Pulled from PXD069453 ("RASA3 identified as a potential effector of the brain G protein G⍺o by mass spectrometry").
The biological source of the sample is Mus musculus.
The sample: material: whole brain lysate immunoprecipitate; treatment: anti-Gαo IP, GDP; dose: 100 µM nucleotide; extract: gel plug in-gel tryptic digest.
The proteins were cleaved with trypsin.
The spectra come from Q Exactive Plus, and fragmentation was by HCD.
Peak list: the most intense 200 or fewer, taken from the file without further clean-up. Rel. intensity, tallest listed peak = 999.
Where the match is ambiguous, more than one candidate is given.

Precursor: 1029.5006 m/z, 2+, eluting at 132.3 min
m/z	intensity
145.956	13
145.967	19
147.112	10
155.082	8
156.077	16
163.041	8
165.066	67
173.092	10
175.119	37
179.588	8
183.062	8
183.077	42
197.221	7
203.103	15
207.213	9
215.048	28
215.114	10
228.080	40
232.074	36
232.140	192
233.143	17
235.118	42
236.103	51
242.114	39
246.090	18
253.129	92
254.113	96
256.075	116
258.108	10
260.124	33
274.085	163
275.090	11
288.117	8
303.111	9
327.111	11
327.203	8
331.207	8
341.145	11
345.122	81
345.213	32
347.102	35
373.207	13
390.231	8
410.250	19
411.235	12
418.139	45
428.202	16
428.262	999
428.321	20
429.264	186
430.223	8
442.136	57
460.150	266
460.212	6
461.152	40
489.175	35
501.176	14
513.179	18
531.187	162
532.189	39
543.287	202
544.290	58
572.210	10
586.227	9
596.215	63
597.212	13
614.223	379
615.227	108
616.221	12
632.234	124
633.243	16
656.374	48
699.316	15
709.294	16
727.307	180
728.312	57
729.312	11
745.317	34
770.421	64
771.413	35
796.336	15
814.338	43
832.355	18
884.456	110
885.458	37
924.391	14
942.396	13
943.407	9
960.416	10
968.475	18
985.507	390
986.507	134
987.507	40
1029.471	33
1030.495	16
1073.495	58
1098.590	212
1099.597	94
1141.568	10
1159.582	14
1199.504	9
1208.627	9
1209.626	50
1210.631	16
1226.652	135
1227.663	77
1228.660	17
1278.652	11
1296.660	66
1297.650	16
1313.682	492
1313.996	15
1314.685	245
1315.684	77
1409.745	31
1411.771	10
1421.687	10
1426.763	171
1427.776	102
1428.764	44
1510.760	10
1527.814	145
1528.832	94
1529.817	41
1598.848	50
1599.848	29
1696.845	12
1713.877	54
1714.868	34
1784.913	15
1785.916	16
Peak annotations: [(175.12, "y1"), (232.14, "y2"), (331.21, "y3"), (428.26, "y4"), (543.29, "y5"), (656.37, "y6"), (770.42, "y7"), (884.46, "y8"), (985.51, "y9"), (1098.59, "y10"), (1226.65, "y11"), (1313.68, "y12"), (1426.76, "y13"), (1527.81, "y14"), (1598.85, "y15"), (1713.88, "y16"), (1784.91, "y17"), (274.09, "b2"), (345.12, "b3"), (460.15, "b4"), (531.19, "b5"), (632.23, "b6"), (745.32, "b7"), (832.36, "b8"), (960.42, "b9"), (1073.50, "b10"), (215.11, "y2-NH3"), (410.25, "y4-H2O"), (411.24, "y4-NH3"), (968.48, "y9-NH3"), (1208.63, "y11-H2O"), (1209.63, "y11-NH3"), (1296.66, "y12-NH3"), (1409.75, "y13-NH3"), (1696.85, "y16-NH3"), (256.08, "b2-H2O"), (327.11, "b3-H2O"), (442.14, "b4-H2O"), (513.18, "b5-H2O"), (614.22, "b6-H2O"), (727.31, "b7-H2O"), (814.34, "b8-H2O"), (942.40, "b9-H2O"), (246.09, "a2"), (155.08, "internal-AT-H2O"), (173.09, "internal-AT"), (232.07, "internal-C[+57.0215]A"), (258.11, "internal-ADA"), (288.12, "internal-DAT"), (347.10, "internal-C[+57.0215]AD"), (373.21, "internal-ATLS"), (418.14, "internal-C[+57.0215]ADA"), (233.14, "y2 isotope"), (275.09, "b2 isotope"), (429.26, "y4 isotope"), (461.15, "b4 isotope"), (532.19, "b5 isotope"), (544.29, "y5 isotope"), (615.23, "b6-H2O isotope"), (633.24, "b6 isotope"), (728.31, "b7-H2O isotope"), (729.31, "b7-H2O 2nd isotope"), (885.46, "y8 isotope"), (943.41, "b9-H2O isotope"), (986.51, "y9 isotope"), (987.51, "y9 2nd isotope"), (1099.60, "y10 isotope"), (1210.63, "y11-NH3 isotope"), (1227.66, "y11 isotope"), (1228.66, "y11 2nd isotope"), (1314.69, "y12 isotope"), (1315.68, "y12 2nd isotope"), (1427.78, "y13 isotope"), (1599.85, "y15 isotope"), (1714.87, "y16 isotope"), (1785.92, "y17 isotope")]
Possible peptides:
1. [+42.0106]-AC[+57.0215]ADATLSQITNNIDPVGR	probable
Molecular formula: C84H140N26O32S
Theoretical neutral mass: 2056.9848 Da
Explained intensity: 84%
Bonds covered: 17 of 18
Protein match: Guanine nucleotide-binding protein G(I)/G(S)/G(T) subunit beta-1 (Gnb1, P62874)
Location: 24-42
Observed mass: 2056.987 Da
Order taken from the database: A1-C2